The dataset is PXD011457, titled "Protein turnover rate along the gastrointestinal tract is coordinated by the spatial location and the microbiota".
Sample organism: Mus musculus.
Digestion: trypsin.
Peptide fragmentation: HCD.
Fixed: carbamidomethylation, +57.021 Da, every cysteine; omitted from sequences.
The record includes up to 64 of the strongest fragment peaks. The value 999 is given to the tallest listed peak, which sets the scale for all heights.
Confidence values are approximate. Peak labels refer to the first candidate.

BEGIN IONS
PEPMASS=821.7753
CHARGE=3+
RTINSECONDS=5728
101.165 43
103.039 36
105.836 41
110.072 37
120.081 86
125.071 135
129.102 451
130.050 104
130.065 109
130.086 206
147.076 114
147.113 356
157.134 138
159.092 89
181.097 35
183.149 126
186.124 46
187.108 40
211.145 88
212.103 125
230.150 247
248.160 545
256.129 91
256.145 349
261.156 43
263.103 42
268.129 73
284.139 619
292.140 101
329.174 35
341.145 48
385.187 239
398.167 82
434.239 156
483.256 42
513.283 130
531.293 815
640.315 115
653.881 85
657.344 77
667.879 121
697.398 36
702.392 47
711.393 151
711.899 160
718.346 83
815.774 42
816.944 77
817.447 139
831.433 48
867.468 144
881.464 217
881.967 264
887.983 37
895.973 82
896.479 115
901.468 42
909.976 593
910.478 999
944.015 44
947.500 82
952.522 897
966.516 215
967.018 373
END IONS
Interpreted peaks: no ion series assigned
Peptide: none found
Measured neutral mass: 2462.304 Da